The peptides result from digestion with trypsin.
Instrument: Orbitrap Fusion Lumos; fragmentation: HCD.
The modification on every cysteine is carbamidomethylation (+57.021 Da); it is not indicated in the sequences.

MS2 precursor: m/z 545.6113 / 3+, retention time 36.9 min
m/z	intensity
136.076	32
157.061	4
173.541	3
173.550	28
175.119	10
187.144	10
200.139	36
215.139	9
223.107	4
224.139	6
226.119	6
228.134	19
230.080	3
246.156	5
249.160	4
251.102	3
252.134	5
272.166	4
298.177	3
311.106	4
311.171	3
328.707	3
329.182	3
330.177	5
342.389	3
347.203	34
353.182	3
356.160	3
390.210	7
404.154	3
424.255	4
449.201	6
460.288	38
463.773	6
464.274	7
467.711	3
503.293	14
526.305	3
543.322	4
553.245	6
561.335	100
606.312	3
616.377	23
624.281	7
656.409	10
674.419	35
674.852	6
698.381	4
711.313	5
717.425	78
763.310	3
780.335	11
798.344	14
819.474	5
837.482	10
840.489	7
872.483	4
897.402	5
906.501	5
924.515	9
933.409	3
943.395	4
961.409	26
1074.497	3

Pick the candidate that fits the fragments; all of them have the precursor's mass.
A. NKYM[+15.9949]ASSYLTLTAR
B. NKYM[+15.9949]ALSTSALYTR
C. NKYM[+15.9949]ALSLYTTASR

Option A, NKYM[+15.9949]ASSYLTLTAR. The b and y ion matches total 15 for A, 3 for B and 3 for C.

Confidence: very high, 99%
Peak annotations: 136.076 immonium Y, 175.119 y1, 187.144 LT-CO internal, 215.139 LT internal, 223.107 SY-CO internal, 226.119 b2-NH3, 246.156 y2, 251.102 SY internal, 272.166 y5-H2O^2, 311.106 YM[+15.9949] internal, 328.707 y6-H2O^2, 330.177 y3-NH3, 347.203 y3, 356.160 b6^2, 460.288 y4, 543.322 y5-H2O, 553.245 b4, 561.335 y5, 606.312 y11-H2O^2, 624.281 b5, 656.409 y6-H2O, 674.419 y6, 711.313 b6, 780.335 b7-H2O, 798.344 b7, 819.474 y7-H2O, 837.482 y7, 906.501 y8-H2O, 924.515 y8, 933.409 a8, 943.395 b8-H2O, 961.409 b8, 1074.497 b9